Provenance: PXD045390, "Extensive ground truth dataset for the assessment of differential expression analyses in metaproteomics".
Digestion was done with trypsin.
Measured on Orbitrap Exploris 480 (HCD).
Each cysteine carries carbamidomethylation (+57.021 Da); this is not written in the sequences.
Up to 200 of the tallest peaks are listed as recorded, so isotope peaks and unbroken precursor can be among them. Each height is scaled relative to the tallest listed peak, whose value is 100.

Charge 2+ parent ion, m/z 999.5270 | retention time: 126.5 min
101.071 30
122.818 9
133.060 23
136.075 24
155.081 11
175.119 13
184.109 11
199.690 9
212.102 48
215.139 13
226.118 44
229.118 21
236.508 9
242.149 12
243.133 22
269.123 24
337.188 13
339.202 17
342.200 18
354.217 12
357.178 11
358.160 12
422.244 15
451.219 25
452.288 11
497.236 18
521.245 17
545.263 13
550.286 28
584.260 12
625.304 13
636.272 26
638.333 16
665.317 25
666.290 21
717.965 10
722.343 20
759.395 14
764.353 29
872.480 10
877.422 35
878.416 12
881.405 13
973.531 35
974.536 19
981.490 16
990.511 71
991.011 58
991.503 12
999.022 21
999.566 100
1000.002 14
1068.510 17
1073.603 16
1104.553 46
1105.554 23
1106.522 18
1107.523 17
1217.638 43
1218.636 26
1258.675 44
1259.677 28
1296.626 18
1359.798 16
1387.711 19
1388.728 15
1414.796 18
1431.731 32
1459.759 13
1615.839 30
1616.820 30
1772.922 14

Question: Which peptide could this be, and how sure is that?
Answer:
#1 QPIEVDVLNILQDTMNR (confidence 90%)

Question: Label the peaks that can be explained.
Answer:
175.119  y1
521.245  y4
636.272  y5
877.422  y7
990.511  y8
1104.553  y9
1217.638  y10
1431.731  y12
1772.922  y15
226.118  b2
339.202  b3
451.219  b4-NH3
550.286  b5-NH3
665.317  b6-NH3
1459.759  b13-H2O
101.071  a1
342.200  int(IEV)
357.178  int(LQD)
1105.554  y9 13C
1218.636  y10 13C

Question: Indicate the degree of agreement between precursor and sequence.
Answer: The computed m/z is 999.5199; the error is therefore +7.1 ppm.

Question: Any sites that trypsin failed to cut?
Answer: Missed sites: 0.

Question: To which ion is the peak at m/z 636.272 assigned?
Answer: The ion y5 gives the peak at m/z 636.272; it corresponds to the last 5 residues (DTMNR), charge 1+.